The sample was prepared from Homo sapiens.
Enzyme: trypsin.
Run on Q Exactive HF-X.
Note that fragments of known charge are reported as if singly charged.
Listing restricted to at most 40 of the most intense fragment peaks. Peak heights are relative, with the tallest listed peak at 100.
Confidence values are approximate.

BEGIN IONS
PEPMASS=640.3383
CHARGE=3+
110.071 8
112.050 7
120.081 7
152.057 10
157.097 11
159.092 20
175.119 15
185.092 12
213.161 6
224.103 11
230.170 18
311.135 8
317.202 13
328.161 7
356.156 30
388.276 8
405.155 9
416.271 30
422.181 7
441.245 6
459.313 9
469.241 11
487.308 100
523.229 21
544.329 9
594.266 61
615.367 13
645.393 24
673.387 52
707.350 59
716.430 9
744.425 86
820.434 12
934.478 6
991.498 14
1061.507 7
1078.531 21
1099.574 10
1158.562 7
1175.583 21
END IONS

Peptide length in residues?
Length: 16 residues.

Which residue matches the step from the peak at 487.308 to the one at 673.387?
Gap: 186.079 | Match: tryptophan (W) | Residue mass: 186.079

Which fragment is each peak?
y(1) +R (175.119); y(3) +C[Carbamidomethyl]S (422.181); y(4) +T (523.229); y(5) +A (594.266); y(6) +L (707.350); y(7) +L (820.434); y(8) +N (934.478); y(9) +G (991.498); y(10) +S (1078.531); y(11) +P (1175.583); b(1) +[TMT6plex]-S (317.202); b(2) +V (416.271); b(3) +A (487.308); b(4) +W (673.387); b(5) +A (744.425); b(9) (1099.574); y(3)-NH3 (405.155); y(10)-NH3 (1061.507); y(11)-NH3 (1158.562); a(2) (388.276); a(3) (459.313); a(4) (645.393); a(5) (716.430); PS-CO internal (157.097); PS internal (185.092); PSGN internal (356.156); PSGNL internal (469.241); imm. W (159.092); intact tag (230.170)

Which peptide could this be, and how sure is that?
[TMT6plex]-SVAWAPSGNLLATC[Carbamidomethyl]SR (confidence 0.99)

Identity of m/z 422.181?
Identity of m/z 422.181: y(3) - the last 3 residues (CSR), charge 1+.